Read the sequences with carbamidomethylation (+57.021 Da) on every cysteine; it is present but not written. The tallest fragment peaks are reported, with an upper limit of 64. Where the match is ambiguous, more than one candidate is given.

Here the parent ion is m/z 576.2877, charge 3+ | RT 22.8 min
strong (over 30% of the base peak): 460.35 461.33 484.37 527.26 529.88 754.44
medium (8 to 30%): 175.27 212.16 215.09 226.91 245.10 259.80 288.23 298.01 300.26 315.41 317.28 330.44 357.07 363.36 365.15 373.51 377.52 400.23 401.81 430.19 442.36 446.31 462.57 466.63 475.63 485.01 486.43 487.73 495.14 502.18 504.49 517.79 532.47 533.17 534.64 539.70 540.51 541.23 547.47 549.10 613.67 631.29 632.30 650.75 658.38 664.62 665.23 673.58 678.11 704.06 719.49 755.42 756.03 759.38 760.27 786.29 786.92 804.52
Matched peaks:
mz,ion
175.27,y1 +R
400.23,y3 +KP
754.44,y6 +PQE
484.37,y8^2+ +GR
549.10,y9^2+ +E
678.11,y11^2+ +EE
502.18,b4
631.29,b5 +E
760.27,b6 +E
664.62,b11^2+
632.30,b5 isotope
755.42,y6 isotope
ID: RSEEEEGRPQEKPR (98%)
Modified residues: none; Monoisotopic mass: 1725.8394 Da; Error: +1.1 ppm; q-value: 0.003; Precursor neutral mass: 1725.841 Da

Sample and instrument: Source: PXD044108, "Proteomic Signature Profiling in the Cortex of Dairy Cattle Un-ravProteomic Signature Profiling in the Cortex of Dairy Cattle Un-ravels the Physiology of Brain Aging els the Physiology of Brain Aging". The sample was sourced from Bos taurus. Sample details: material: brain cortex; health: healthy; treatment: adult (7-12 years). The digesting enzyme was trypsin. Instrument: LTQ Orbitrap; fragmentation: CID. Low-resolution MS/MS; allow 0.5 m/z on fragment masses.